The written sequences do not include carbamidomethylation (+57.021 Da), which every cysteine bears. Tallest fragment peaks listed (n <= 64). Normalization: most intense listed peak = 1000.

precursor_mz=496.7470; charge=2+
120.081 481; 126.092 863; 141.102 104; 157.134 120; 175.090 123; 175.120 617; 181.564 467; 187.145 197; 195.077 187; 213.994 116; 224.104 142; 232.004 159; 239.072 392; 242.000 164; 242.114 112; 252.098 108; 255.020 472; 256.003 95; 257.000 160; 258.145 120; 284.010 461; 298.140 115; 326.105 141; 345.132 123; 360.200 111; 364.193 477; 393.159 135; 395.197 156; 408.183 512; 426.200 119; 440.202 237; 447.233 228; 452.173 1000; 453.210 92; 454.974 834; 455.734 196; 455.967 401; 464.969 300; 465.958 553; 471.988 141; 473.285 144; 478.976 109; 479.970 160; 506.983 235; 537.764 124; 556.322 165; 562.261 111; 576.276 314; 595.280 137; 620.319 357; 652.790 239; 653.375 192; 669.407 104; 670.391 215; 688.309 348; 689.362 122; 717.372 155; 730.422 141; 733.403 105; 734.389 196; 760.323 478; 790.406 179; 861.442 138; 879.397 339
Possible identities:
1. MATLSEGQR | highly likely
PTMs: none; Chemical formula: C39H69N13O15S; Calculated monoisotopic mass: 991.4757 Da; Error: +3.8 ppm; Explained intensity: 10%; Cleavages seen: 6 of 8; From protein: ABC transporter ATP-binding protein ARB1 (ARB1, P40024); Residues: 513-521; Protein's organism: Saccharomyces cerevisiae; Measured neutral mass: 991.479 Da; Specificity: one end was not made by the enzyme; Order not fixed by the main ion series: S5-E6, G7-Q8
Marked peaks:
175.120 y(1)+
360.200 y(3)+
576.276 y(5)+
689.362 y(6)+
790.406 y(7)+
861.442 y(8)+
175.090 a(2)+

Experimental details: organism=Saccharomyces cerevisiae. Experimental condition: material: cells; medium: medium lacking leucine and uracil. Protease: trypsin. Instrument and fragmentation method: Orbitrap Eclipse, HCD.